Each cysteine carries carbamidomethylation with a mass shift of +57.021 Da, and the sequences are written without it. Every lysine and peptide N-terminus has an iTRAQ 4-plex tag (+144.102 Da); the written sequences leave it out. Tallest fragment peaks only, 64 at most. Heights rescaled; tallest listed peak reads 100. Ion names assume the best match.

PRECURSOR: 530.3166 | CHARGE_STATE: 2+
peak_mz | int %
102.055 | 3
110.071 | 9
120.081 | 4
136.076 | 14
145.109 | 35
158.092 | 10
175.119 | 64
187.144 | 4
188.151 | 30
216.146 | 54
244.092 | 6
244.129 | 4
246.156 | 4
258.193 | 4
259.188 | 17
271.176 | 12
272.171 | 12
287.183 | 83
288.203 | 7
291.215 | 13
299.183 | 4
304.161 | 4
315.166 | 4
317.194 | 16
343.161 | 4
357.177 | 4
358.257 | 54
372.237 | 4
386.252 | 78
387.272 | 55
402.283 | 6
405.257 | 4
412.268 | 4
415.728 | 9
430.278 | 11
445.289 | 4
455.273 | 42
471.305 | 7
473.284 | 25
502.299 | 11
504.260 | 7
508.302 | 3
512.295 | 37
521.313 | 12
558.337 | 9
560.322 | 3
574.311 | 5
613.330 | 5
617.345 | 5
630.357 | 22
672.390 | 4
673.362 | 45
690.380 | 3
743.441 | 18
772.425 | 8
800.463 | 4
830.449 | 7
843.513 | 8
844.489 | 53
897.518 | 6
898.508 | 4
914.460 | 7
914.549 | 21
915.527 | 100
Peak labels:
m/z 175.119: y1
m/z 288.203: y2
m/z 387.272: y3
m/z 502.299: y4
m/z 630.357: y5
m/z 743.441: y6
m/z 844.489: y7
m/z 216.146: b1
m/z 317.194: b2
m/z 430.278: b3
m/z 558.337: b4
m/z 673.362: b5
m/z 772.425: b6
m/z 158.092: y1-NH3
m/z 271.176: y2-NH3
m/z 613.330: y5-NH3
m/z 299.183: b2-H2O
m/z 412.268: b3-H2O
m/z 188.151: a1
m/z 402.283: a3
m/z 521.313: p-H2O²⁺
m/z 244.092: internal QD
m/z 343.161: internal QDV
m/z 357.177: internal IQD
m/z 145.109: tag ion
Proposed peptides:
- ATIQDVLR	low
- ATLQDVIR	low
Mass alone cannot separate the I and L versions.

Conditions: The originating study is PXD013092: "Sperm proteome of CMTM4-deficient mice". Derived from Mus musculus. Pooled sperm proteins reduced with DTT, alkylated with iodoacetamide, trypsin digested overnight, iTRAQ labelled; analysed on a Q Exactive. Sample conditions: material: sperm; itraq mix: Cmtm4 knockout and wild type. Protease: trypsin. Instrument for these spectra: Q Exactive.